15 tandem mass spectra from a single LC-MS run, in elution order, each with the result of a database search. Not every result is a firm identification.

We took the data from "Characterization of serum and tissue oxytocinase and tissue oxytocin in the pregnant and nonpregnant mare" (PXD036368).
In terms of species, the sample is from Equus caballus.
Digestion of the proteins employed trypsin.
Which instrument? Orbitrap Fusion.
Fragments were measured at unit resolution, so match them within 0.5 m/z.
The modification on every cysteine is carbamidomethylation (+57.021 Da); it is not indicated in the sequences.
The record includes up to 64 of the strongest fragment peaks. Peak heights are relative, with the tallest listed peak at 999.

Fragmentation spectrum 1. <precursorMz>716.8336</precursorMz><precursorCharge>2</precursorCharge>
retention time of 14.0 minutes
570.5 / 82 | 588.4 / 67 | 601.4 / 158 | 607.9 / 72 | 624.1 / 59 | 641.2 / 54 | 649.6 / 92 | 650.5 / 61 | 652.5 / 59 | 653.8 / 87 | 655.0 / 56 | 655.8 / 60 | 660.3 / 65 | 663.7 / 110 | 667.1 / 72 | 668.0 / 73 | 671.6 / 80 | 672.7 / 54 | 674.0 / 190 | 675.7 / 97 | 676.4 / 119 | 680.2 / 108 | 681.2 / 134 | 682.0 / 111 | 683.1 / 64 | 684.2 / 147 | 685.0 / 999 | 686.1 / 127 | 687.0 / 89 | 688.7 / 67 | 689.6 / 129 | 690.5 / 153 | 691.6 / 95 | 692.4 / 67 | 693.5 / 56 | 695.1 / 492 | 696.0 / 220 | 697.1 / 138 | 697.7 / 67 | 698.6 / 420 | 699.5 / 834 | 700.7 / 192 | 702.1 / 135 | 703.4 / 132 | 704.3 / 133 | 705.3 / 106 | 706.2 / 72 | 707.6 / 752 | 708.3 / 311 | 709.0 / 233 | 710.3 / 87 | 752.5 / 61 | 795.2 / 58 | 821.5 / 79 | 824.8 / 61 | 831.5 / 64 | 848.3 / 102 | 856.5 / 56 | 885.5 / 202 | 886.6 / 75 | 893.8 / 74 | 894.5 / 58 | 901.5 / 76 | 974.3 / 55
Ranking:
* CATSKPM[Oxidation]FFAEK | probable, 90%
Fragment annotation: y10++ = 601.4, precursor-H2O++ = 707.6, y7 = 885.5, y7 isotope = 886.6

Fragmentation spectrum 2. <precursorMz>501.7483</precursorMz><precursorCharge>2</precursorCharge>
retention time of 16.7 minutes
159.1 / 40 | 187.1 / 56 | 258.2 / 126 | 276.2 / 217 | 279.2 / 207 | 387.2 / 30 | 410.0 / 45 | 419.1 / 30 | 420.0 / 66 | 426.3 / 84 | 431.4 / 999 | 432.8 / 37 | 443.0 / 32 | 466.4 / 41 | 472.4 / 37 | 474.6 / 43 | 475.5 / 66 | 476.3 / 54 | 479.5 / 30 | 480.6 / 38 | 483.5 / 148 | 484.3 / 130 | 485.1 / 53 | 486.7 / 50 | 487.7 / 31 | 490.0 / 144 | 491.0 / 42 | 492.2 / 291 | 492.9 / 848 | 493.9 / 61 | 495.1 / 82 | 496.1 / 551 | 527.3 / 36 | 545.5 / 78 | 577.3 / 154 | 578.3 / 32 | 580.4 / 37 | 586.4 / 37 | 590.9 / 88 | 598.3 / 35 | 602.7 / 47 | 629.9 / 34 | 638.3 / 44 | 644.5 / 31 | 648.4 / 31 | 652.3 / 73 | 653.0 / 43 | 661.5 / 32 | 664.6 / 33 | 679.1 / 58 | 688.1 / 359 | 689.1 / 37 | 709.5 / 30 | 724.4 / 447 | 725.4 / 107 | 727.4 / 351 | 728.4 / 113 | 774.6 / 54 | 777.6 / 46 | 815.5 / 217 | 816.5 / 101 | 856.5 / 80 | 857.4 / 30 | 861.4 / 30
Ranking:
* [Acetyl]-VHFTAEEK | confident, 99%
Fragment annotation: y2-H2O = 258.2, y2 = 276.2, b2 = 279.2, y3-H2O = 387.2, b3 = 426.3, y7++ = 431.4, y4 = 476.3, precursor-H2O++ = 492.9, b4 = 527.3, y5 = 577.3, y5 isotope = 578.3, b5-H2O = 580.4, b5 = 598.3, y6 = 724.4, y6 isotope = 725.4, b6 = 727.4, b6 isotope = 728.4, b7 = 856.5, b7 isotope = 857.4, y7 = 861.4

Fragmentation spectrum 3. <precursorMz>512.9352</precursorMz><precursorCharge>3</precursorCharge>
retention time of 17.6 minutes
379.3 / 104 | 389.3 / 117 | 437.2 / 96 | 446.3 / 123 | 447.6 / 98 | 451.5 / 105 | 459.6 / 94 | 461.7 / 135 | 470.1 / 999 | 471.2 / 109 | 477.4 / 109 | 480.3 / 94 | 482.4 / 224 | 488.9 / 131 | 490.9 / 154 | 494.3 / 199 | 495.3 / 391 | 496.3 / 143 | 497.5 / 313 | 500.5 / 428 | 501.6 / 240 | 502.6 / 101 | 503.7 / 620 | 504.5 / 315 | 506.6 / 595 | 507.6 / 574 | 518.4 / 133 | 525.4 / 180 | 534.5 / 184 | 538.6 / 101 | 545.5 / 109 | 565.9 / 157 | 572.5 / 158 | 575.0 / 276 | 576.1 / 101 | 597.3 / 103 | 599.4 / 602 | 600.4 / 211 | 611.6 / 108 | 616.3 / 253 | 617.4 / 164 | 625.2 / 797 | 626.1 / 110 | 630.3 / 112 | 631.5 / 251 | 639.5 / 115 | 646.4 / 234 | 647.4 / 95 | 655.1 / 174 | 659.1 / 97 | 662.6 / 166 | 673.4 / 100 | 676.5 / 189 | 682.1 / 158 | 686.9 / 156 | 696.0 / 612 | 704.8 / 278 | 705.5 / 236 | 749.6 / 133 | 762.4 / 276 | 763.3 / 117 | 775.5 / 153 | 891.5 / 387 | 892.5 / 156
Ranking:
* ARIEEYEKELEK | confident, 99%
Fragment annotation: y3 = 389.3, b7++ = 446.3, y7++ = 470.1, y4 = 518.4, y8++ = 534.5, b9++ = 575.0, b5 = 599.4, b5 isotope = 600.4, b10++ = 631.5, y5 = 646.4, y5 isotope = 647.4, b11++ = 696.0, b6 = 762.4, b6 isotope = 763.3, y6 = 775.5, b7 = 891.5, b7 isotope = 892.5

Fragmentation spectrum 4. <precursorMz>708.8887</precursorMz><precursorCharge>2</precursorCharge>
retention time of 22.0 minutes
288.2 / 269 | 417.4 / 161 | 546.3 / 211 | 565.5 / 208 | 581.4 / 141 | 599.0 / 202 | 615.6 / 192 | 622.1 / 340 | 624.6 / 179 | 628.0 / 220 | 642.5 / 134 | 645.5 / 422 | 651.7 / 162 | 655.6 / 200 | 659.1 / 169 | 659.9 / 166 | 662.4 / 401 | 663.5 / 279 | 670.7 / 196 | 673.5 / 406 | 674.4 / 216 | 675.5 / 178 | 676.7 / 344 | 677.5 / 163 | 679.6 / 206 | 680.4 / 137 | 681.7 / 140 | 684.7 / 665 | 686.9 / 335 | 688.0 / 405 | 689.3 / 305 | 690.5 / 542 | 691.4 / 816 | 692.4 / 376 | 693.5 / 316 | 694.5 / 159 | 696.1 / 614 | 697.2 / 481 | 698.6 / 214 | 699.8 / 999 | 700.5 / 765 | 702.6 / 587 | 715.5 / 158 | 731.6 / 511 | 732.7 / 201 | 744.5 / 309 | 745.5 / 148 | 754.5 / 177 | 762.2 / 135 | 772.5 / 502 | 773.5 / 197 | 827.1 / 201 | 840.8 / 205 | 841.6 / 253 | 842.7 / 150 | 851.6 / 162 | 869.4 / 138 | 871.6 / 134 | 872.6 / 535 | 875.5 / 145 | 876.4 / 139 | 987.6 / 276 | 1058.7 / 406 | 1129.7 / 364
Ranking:
* SSLAADKVVEEIR | confident, 99%
Fragment annotation: b3 or y2 = 288.2, y3 = 417.4, y4 = 546.3, y10++ or b11++ = 565.5, y11++ or b12++ = 622.1, y5 = 645.5, b7 = 673.5, b7 isotope = 674.4, precursor-H2O++ = 699.8, y6 = 744.5, y6 isotope = 745.5, b8-H2O = 754.5, b8 = 772.5, b8 isotope = 773.5, b9 = 871.6, y7 = 872.6, y8 = 987.6, y9 = 1058.7, y10 = 1129.7

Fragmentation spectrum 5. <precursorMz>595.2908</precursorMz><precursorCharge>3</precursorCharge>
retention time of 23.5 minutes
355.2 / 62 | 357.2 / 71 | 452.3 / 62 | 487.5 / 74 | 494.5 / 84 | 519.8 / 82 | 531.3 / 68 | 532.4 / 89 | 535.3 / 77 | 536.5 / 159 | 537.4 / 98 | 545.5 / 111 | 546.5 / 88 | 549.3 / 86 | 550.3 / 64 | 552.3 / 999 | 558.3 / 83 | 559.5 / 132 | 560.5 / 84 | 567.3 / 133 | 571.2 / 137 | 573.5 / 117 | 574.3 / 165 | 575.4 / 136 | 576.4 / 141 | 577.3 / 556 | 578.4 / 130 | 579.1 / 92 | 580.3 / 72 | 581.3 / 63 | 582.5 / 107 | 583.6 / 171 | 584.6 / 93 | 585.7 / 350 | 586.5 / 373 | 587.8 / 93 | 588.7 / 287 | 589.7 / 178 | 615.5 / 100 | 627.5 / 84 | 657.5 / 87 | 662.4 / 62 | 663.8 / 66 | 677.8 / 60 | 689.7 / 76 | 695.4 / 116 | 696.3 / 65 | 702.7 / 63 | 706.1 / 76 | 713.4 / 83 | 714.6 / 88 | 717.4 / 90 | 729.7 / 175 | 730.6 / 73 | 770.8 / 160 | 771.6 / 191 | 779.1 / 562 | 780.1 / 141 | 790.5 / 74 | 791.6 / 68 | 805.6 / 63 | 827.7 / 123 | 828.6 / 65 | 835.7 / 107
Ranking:
* NRLDYQISVQNM[Oxidation]MR | possible, 55%
* NRLDYQISVQNMM[Oxidation]R | possible, 40%
Too few site-determining ions to place the modification firmly.
Fragment annotation for the first candidate: b7++ = 452.3, b9++ = 545.5, y4-H2O = 549.3, y4 = 567.3, b5 = 662.4, y5 = 695.4, y5 isotope = 696.3, b6 = 790.5, b13++ = 805.6, y13++ = 835.7

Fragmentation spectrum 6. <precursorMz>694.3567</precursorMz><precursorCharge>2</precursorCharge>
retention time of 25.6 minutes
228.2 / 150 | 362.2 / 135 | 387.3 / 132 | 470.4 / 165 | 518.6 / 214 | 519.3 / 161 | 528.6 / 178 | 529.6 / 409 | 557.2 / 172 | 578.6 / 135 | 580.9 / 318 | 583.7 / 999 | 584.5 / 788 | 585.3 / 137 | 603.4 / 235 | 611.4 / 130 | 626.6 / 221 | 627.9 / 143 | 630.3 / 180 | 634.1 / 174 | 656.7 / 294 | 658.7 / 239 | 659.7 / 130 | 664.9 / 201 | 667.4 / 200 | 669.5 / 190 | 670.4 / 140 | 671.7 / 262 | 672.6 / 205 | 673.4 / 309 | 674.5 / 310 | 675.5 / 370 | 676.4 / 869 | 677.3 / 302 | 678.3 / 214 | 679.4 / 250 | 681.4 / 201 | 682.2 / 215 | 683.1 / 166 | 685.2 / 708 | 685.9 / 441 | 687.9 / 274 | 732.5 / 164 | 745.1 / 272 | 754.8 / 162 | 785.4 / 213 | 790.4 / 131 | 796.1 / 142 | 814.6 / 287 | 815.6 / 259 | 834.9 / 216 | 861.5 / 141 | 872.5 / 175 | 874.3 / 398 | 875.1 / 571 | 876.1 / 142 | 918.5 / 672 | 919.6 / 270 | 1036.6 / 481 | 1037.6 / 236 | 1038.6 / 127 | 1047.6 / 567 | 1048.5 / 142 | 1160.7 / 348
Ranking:
* INIEGEESEVIR | confident, 99%
Fragment annotation: b2 = 228.2, y3 = 387.3, b4 = 470.4, y10++ = 580.9, y5 = 603.4, precursor-H2O++ = 685.2, y6 = 732.5, b7 = 785.4, y7 = 861.5, b8 = 872.5, y8 = 918.5, y8 isotope = 919.6, y9 = 1047.6, y9 isotope = 1048.5, y10 = 1160.7

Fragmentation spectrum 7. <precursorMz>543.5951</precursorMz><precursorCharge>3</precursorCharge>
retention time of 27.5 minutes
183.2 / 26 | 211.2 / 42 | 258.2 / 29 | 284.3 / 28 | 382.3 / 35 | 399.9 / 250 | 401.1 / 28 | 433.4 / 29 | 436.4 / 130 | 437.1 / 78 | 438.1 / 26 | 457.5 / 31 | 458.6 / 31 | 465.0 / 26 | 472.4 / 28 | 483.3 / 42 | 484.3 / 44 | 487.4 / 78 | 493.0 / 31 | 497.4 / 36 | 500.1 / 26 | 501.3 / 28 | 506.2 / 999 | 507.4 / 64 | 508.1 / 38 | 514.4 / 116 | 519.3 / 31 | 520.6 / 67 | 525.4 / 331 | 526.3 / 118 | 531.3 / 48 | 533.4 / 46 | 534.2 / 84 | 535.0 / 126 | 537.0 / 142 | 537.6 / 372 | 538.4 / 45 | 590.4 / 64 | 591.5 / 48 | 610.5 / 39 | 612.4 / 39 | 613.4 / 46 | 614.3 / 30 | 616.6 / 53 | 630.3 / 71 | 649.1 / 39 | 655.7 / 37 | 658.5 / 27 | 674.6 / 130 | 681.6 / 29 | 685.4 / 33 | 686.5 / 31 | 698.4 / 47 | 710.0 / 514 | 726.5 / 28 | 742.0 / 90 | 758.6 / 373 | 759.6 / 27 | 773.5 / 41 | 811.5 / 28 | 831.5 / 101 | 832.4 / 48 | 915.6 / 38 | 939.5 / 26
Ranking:
* LPADFTADAHAAWDK | confident, 99%
Fragment annotation: a2 = 183.2, b2 = 211.2, y7++ = 399.9, y4-H2O = 501.3, y14+++ = 506.2, y4 = 519.3, y10-H2O++ = 534.2, precursor-H2O+++ = 537.6, y5 = 590.4, y12++ = 674.6, y13++ = 710.0, b14++ = 742.0, y14++ = 758.6, b8 = 831.5, b8 isotope = 832.4

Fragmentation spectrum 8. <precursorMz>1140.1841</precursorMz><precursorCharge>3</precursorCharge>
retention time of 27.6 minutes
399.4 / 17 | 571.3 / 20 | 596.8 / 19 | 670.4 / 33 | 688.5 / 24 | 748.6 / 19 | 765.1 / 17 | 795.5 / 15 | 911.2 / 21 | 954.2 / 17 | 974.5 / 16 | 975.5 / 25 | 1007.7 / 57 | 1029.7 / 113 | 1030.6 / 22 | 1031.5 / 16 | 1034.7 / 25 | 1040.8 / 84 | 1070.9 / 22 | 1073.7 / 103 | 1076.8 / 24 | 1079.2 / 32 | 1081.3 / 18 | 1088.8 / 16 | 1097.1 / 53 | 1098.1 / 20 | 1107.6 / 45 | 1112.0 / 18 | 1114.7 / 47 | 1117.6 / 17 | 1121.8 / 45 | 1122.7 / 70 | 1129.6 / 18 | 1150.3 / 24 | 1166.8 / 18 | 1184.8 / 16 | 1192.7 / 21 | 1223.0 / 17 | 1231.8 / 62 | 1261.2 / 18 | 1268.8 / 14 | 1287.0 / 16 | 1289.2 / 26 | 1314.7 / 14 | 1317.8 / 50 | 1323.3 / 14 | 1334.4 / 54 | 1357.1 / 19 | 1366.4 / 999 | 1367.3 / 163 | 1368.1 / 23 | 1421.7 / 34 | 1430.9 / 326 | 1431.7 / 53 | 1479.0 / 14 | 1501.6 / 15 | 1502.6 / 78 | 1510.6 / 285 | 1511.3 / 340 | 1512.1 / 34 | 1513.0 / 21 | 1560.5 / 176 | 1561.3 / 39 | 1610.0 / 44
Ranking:
* VTVVCEPGDYAAVSAEM[Oxidation]QTSDSQDTSLETRR | probable, 90%
Fragment annotation: b6-H2O = 670.4, b6 = 688.5, y25+++ = 911.2, y27+++ = 1007.7, y18++ = 1029.7, y28+++ = 1040.8, y29+++ = 1073.7, y19++ = 1079.2, y20++ = 1114.7, y21++ = 1150.3, y10 = 1192.7, y22++ = 1231.8, y23++ = 1289.2, y24++ = 1317.8, y25++ = 1366.4, y26++ = 1430.9, y27++ = 1510.6, y28++ = 1560.5, y29++ = 1610.0

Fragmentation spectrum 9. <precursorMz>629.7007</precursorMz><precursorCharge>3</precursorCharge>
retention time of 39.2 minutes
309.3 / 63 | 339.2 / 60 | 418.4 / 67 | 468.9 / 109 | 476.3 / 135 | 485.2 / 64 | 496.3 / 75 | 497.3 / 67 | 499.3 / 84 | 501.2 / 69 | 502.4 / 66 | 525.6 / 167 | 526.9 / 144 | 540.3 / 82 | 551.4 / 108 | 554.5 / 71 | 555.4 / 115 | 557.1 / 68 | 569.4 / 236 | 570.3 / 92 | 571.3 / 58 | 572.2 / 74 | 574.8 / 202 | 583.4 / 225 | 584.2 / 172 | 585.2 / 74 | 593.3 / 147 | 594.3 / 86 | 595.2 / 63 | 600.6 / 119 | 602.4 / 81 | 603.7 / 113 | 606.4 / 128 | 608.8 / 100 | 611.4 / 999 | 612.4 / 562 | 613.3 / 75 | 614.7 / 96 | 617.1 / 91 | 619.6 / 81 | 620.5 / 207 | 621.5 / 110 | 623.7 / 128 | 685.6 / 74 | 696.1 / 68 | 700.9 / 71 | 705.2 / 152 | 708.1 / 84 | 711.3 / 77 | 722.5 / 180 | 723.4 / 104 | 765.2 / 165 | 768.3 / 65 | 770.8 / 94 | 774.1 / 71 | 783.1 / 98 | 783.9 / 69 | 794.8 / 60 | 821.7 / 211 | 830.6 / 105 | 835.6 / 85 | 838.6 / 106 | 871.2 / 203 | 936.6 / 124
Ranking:
* VKIPEGTILTLDM[Oxidation]LTVK | confident, 99%
Fragment annotation: y7++ = 418.4, y8++ = 468.9, b9++ = 476.3, y9++ = 525.6, b10++ = 526.9, b11++ = 583.4, b6-H2O = 606.4, y6 = 722.5, y6 isotope = 723.4, y14++ = 774.1, b15++ or y15-H2O++ = 821.7, y15++ = 830.6, y7 = 835.6, b8 = 838.6, b16++ = 871.2, y8 = 936.6

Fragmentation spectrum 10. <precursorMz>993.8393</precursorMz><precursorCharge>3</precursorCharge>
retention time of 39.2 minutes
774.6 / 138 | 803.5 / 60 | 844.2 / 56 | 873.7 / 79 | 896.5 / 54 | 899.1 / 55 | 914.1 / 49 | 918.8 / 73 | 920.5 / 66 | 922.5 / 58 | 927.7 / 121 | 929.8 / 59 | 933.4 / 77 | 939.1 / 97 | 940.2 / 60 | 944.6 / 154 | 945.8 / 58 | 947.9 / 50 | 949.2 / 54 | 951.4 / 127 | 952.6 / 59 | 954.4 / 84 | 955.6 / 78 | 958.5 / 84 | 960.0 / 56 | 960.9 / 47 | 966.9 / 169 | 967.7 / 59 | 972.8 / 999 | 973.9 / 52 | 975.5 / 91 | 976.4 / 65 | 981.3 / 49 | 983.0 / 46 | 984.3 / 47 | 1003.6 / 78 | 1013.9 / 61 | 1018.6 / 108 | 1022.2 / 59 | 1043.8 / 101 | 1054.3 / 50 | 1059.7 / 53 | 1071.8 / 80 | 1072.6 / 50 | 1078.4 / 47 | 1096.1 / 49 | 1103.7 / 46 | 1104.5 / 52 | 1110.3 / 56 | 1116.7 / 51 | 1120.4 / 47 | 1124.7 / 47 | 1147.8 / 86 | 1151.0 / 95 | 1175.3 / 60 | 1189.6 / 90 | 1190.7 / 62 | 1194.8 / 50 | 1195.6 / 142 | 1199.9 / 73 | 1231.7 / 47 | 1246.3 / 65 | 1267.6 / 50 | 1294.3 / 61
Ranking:
* AERTM[Oxidation]VVSIWGKISM[Oxidation]QADAVGTEALQR | probable, 90%
Fragment annotation: y7 = 774.6, y9 = 944.6, y9 isotope = 945.8, b9 = 1003.6, b18++ = 1018.6, y10 = 1059.7, b10 = 1189.6, b10 isotope = 1190.7

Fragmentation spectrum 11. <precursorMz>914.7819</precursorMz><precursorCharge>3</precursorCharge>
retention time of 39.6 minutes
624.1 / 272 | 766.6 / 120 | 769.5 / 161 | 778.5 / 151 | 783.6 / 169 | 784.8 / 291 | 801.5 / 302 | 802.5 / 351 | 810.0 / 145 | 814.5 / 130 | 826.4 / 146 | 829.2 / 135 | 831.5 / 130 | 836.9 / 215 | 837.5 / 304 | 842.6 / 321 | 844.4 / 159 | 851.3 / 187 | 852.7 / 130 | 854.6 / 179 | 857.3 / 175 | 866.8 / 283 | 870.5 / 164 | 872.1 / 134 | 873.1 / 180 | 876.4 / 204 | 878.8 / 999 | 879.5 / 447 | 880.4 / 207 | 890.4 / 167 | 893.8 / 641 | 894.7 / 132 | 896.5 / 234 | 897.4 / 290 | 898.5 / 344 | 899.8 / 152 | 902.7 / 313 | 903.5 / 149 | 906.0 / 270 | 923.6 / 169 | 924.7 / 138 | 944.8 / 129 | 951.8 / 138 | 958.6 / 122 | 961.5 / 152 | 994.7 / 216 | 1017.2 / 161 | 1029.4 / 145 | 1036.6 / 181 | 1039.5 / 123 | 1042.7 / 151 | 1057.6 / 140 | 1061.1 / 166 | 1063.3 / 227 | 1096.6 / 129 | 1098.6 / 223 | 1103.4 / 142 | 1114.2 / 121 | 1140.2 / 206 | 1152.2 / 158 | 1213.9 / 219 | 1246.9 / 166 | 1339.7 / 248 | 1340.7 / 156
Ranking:
* SSWWAHVEM[Oxidation]GPPDPILGVTEAYKR | probable, 90%
Fragment annotation: y14++ = 778.5, y8 = 923.6, y18++ = 994.7, y9 = 1036.6, y19++ = 1063.3, y20++ = 1098.6, y11 = 1246.9

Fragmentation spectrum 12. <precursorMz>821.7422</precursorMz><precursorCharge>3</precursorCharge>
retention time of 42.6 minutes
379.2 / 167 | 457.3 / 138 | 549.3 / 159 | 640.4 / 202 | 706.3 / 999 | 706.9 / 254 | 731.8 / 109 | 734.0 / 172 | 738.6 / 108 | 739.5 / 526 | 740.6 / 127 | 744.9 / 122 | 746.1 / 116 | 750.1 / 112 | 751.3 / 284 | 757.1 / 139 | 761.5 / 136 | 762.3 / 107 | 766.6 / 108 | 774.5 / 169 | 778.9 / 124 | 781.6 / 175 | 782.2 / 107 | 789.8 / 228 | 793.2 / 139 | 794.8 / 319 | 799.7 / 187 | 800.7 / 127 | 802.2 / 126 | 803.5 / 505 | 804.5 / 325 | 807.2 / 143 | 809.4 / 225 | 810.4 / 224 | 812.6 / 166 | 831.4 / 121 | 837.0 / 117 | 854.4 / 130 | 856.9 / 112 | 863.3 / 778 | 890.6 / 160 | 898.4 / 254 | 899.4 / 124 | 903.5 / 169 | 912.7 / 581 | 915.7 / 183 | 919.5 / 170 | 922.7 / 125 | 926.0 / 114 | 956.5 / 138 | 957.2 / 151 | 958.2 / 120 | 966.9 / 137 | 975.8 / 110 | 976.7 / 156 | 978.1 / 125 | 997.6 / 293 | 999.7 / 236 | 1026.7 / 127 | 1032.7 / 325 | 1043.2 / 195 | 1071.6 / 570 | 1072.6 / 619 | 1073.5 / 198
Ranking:
* LVQEGIVSPSDLDLVM[Oxidation]SDGLGM[Oxidation]R | probable, 90%
Fragment annotation: y3 = 379.2, y5 = 549.3, b6 = 640.4, b14++ = 734.0, b7 = 739.5, b7 isotope = 740.6, b16++ = 856.9, y16++ = 863.3, y8 = 898.4, y8 isotope = 899.4, y17++ = 912.7, y19++ or y9 = 997.6, b20++ = 1043.2, b21++ = 1071.6

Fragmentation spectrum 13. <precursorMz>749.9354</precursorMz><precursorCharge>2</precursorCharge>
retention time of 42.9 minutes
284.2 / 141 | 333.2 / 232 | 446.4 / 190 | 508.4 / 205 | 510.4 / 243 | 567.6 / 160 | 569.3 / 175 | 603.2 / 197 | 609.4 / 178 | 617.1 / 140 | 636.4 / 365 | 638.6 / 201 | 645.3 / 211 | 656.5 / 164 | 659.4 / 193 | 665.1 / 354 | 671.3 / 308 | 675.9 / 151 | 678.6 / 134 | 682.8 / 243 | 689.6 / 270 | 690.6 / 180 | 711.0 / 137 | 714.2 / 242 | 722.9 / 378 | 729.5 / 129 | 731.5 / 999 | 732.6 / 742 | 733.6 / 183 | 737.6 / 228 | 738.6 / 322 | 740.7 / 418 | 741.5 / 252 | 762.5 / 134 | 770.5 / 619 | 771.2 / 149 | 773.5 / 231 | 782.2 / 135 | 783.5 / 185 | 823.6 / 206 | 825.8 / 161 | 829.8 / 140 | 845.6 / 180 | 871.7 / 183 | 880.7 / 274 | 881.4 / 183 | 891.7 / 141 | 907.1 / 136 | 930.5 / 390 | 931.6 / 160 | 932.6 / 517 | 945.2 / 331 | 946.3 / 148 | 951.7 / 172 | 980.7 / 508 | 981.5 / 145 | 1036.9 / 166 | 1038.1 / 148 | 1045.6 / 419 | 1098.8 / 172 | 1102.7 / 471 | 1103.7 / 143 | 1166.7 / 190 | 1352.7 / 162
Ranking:
* GITEFQTLVHLLK | probable, 90%
Fragment annotation: y4 = 510.4, y5 = 609.4, y11++ = 665.1, precursor-H2O++ = 740.7, y7 = 823.6, y8 = 951.7, y9 = 1098.8, b12 = 1352.7

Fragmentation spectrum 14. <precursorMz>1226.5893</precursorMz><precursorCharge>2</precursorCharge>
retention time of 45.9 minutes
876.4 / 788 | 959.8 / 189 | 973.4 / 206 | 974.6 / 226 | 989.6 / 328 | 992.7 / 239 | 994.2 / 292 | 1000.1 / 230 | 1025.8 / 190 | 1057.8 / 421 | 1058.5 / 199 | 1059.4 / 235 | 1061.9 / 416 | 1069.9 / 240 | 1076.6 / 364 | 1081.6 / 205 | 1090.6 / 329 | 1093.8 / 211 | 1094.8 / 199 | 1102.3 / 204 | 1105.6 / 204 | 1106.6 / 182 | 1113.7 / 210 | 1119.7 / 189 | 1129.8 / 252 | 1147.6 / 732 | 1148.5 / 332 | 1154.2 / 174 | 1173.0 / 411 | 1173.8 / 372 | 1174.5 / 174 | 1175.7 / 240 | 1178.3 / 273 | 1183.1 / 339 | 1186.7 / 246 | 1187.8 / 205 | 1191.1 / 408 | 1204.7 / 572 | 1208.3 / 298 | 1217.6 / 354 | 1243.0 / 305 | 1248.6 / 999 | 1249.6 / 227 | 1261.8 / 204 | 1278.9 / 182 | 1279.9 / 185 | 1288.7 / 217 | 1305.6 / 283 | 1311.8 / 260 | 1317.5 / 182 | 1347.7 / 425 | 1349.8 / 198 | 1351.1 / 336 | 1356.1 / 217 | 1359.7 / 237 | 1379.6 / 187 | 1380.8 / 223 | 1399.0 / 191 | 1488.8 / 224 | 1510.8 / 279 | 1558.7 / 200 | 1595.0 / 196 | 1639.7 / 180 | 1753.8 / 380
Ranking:
* AEISNAIDQYVTGTIGEDEDLAK | probable, 90%
Fragment annotation: y8 = 876.4, y9 = 989.6, y10 = 1090.6, b10 = 1105.6, b10 isotope = 1106.6, y11 = 1147.6, y11 isotope = 1148.5, b11-H2O = 1186.7, b11-H2O isotope = 1187.8, y22++ = 1191.1, b11 = 1204.7, precursor-H2O++ = 1217.6, y12 = 1248.6, y12 isotope = 1249.6, b12-NH3 = 1288.7, b12 = 1305.6, y13 = 1347.7, y14 = 1510.8, y16 = 1753.8

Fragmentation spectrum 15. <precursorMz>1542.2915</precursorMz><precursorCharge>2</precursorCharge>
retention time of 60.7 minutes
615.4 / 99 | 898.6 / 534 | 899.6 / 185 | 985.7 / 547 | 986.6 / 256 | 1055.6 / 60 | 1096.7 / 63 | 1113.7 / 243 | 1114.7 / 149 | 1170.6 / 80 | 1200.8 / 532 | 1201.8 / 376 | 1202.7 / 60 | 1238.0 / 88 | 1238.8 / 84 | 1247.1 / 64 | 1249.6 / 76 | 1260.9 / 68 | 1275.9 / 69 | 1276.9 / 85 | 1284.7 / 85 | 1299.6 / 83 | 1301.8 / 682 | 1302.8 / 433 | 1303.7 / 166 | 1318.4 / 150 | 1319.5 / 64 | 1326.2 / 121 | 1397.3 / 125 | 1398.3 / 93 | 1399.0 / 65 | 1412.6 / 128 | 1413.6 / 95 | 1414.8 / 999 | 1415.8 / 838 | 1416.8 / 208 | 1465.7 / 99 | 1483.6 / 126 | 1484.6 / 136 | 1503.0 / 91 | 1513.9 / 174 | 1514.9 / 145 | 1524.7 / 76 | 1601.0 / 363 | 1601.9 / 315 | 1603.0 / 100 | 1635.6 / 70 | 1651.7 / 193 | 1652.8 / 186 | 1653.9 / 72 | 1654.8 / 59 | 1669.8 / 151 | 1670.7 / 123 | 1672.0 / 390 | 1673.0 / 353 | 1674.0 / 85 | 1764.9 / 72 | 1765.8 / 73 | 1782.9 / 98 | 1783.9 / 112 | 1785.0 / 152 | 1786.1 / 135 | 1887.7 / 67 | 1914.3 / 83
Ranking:
* YAVDDVQYTDEIASVLTSQSPSVLLTLR | confident, 99%
Fragment annotation: y5 = 615.4, y8 = 898.6, y8 isotope = 899.6, y9 = 985.7, y9 isotope = 986.6, b9 = 1055.6, y10-NH3 = 1096.7, y10 = 1113.7, y10 isotope = 1114.7, b10 = 1170.6, y11 = 1200.8, y11 isotope = 1201.8, y23++ = 1260.9, y12-NH3 = 1284.7, b11 = 1299.6, y12 = 1301.8, y12 isotope = 1302.8, y24++ = 1318.4, b12 = 1412.6, b12 isotope = 1413.6, y13 = 1414.8, y13 isotope = 1415.8, b13-H2O = 1465.7, b13 = 1483.6, b13 isotope = 1484.6, y14 = 1513.9, y14 isotope = 1514.9, y15 = 1601.0, y15 isotope = 1601.9, b15-H2O = 1651.7, b15 = 1669.8, b15 isotope = 1670.7, y16 = 1672.0, y16 isotope = 1673.0, b16-H2O = 1764.9, b16 = 1782.9, b16 isotope = 1783.9, y17 = 1785.0, y17 isotope = 1786.1, y18 = 1914.3